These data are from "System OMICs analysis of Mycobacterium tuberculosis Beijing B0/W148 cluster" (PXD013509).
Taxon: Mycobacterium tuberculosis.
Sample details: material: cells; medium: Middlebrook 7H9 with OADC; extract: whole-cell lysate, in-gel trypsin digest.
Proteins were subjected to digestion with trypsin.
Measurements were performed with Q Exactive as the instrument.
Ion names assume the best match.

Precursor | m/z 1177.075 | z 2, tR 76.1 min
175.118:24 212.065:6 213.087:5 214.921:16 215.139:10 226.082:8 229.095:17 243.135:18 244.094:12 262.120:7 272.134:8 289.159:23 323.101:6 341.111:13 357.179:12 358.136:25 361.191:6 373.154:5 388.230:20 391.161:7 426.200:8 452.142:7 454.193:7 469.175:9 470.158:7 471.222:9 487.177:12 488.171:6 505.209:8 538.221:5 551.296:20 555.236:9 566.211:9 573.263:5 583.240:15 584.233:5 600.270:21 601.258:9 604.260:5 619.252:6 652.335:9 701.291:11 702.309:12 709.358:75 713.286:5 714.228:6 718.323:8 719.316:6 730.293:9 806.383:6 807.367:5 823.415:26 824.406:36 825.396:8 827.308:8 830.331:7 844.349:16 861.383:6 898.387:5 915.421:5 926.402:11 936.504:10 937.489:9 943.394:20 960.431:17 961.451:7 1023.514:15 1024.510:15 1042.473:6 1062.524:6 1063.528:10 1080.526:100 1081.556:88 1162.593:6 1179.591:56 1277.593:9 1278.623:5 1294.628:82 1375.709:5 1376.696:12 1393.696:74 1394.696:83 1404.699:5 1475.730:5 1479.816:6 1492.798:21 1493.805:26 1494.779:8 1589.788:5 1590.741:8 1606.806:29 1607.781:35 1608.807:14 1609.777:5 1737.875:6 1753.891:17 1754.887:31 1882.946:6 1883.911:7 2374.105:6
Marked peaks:
y1 +R: 175.118
y2 +N: 289.159
y3 +V: 388.230
y4 +Y: 551.296
y5 +T: 652.335
y6 +G: 709.358
y7 +N: 823.415
y8 +L: 936.504
y9 +S: 1023.514
y10 +G: 1080.526
y11 +V: 1179.591
y12 +D: 1294.628
y13 +V: 1393.696
y14 +V: 1492.798
y15 +N: 1606.806
y16 +F: 1753.891
y17 +E: 1882.946
b2 +LE: 243.135
b3 +N: 357.179
b4 +N: 471.222
b5 +E: 600.270
b7 +FN: 861.383
b8 +V: 960.431
y2-NH3: 272.134
y7-NH3: 806.383
y10-H2O: 1062.524
y10-NH3: 1063.528
y11-NH3: 1162.593
y12-NH3: 1277.593
y13-H2O: 1375.709
y13-NH3: 1376.696
y14-NH3: 1475.730
y15-NH3: 1589.788
b4-NH3: 454.193
b5-NH3: 583.240
b6-NH3: 730.293
b7-NH3: 844.349
b9-NH3: 1042.473
a2: 215.139
internal-EN-H2O: 226.082
internal-NN: 229.095
internal-EN: 244.094
internal-FN: 262.120
internal-ENN: 358.136
internal-NEF-H2O: 373.154
internal-NEF: 391.161
internal-ENNE: 487.177
y9 isotope: 1024.510
y13 isotope: 1394.696
y14 isotope: 1493.805
y16 isotope: 1754.887
ID: LENNEFNVVDVGSLNGTYVNR, 0.99
Modified residues: none; Elemental formula: C101H157N29O36; Theoretical neutral mass: 2352.1346 Da; Share of listed intensity explained: 68%; Backbone bonds with an ion: 19 of 20; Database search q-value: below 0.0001; Protein's organism: Mycobacterium tuberculosis; Residues whose order the peaks leave open: L1-E2